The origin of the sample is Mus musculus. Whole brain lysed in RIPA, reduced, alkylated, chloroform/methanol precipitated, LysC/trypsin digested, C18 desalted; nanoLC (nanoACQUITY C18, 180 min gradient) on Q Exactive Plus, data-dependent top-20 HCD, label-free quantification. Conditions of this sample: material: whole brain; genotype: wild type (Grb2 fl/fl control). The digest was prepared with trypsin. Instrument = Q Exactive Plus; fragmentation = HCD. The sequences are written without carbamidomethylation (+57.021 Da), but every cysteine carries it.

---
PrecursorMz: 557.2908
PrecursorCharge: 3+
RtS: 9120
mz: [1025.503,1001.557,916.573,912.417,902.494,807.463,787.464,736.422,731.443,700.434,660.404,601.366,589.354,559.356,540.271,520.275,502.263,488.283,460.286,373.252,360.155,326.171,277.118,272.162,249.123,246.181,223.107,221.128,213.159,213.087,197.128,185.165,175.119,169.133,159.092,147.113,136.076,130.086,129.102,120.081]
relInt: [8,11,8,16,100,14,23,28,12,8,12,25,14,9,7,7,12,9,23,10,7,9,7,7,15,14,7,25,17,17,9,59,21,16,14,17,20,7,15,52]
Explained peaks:
- 147.113: y1
- 246.181: y2
- 589.354: y5
- 736.422: y6
- 807.463: y7
- 272.162: b3
- 520.275: b5
- 129.102: y1-H2O
- 130.086: y1-NH3
- 502.263: b5-H2O
- 120.081: imm F
Potential peptides: {"TGLFTPDMAFETIVK": "99%"}
Monoisotopic mass: 1668.8433 Da
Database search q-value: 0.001
Protein match: Dynamin-1 (Dnm1, P39053)
Position in protein: 400-414
Organism: Mus musculus
Neutral mass: 1668.851 Da
Order not fixed by the main ion series: T1-L3, F4-T5, P6-M8, E11-I13